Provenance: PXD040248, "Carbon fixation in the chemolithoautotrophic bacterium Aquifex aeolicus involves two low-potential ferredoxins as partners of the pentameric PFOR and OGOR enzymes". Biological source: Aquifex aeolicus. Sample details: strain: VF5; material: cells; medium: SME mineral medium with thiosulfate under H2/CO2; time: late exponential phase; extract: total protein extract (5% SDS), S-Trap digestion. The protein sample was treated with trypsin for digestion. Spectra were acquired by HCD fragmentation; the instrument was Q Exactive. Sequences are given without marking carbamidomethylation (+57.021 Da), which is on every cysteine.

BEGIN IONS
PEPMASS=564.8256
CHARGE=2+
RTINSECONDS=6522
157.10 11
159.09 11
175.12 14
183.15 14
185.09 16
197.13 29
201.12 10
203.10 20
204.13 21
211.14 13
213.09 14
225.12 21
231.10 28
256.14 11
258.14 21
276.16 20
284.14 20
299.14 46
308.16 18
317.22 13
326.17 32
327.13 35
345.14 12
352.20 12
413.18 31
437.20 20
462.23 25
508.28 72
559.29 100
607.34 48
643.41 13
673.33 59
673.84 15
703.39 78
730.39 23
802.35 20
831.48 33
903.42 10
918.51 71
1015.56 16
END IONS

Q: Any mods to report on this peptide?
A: No modifications to list.

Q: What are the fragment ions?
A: y10++ (508.28), y9 (918.51), y8 (831.48), y2 (204.13), y10 (1015.56), a2 (183.15), y6 (643.41), y3 (317.22), b2 (211.14)

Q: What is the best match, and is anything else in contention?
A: LPSGMVNILGK [0.99]

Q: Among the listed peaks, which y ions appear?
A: y2, y3, y6, y8, y9 and y10.

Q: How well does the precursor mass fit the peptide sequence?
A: Expected m/z 564.8259; deviation -0.5 ppm.

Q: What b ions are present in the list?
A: b2.

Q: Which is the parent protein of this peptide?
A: N5-carboxyaminoimidazole ribonucleotide synthase (purK, O66608), residues 290 to 300.